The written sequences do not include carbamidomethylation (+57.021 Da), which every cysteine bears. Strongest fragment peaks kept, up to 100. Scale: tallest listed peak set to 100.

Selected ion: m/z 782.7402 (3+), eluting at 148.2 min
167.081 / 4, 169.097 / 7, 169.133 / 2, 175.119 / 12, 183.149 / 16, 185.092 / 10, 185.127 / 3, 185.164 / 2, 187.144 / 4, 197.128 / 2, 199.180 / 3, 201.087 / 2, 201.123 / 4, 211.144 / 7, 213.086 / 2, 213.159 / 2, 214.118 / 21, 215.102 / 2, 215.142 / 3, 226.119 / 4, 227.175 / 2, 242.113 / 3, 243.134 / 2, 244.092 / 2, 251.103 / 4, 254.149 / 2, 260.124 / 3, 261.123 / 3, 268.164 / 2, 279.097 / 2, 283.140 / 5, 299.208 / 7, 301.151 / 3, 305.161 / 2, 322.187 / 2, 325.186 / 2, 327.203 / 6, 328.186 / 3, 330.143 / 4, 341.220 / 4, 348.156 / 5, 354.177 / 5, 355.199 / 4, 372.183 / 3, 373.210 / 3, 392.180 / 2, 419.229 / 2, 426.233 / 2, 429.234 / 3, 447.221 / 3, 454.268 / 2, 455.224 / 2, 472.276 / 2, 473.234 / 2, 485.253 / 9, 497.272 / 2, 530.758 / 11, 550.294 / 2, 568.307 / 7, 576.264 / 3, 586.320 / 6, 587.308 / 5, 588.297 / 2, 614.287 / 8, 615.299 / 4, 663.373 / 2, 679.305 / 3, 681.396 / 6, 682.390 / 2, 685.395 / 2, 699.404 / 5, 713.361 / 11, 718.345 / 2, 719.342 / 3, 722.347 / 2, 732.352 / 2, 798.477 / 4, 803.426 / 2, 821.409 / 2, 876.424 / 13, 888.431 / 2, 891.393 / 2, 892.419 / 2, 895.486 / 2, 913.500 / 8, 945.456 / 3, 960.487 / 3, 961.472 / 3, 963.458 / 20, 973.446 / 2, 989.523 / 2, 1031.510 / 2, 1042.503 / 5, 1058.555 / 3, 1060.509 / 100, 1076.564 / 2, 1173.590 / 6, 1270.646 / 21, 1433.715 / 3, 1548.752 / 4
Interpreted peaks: 167.081 (int(PS-18)) | 175.119 (y1) | 183.149 (int(PI-28)) | 185.092 (int(PS)) | 185.127 (int(AI)) | 185.164 (int(LV-28)) | 201.123 (int(IS)) | 211.144 (int(PI)) | 213.159 (int(LV)) | 214.118 (b3) | 215.102 (int(VD)) | 242.113 (int(SAT-18)) | 251.103 (int(SY)) | 260.124 (int(SAT)) | 261.123 (int(YP)) | 279.097 (int(DY)) | 299.208 (a4) | 305.161 (y2-17) | 322.187 (y2) | 327.203 (b4) | 328.186 (int(LVD)) | 330.143 (int(PSY-18)) | 348.156 (int(PSY)) | 373.210 (int(ISAT)) | 392.180 (int(YVE)) | 429.234 (int(TLVD)) | 447.221 (int(PSYV)) | 485.253 (y3) | 530.758 (y8^2) | 568.307 (b7-18) | 576.264 (int(PSYVE)) | 586.320 (b7) | 614.287 (y4) | 681.396 (b8-18) | 699.404 (b8) | 713.361 (y5) | 798.477 (b9) | 876.424 (y6) | 895.486 (b10-18) | 913.500 (b10) | 963.458 (y7) | 1042.503 (y8-18) | 1058.555 (b11-18) | 1060.509 (y8) | 1076.564 (b11) | 1173.590 (y9) | 1270.646 (y10) | 1433.715 (y11)
Leading candidate: AAAISATLVDYPIPSYVEYFR
How sure: 99%
PTMs: none
Formula: C111H164N24O32
Mass error: +1.9 ppm
Matched intensity: 74%
Bond coverage: 16 of 20
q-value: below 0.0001
Source protein: Soluble lytic murein transglycosylase (Rmet_0176, Q1LS14)
Species: Cupriavidus metallidurans
Order taken from the database: S5-T7

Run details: The material is from Cupriavidus metallidurans CH34. Sample details: medium: Tris-buffered mineral salt medium with sodium gluconate. Enzymatic digestion was performed using trypsin. Acquisition details: instrument Orbitrap Exploris 480, fragmentation HCD.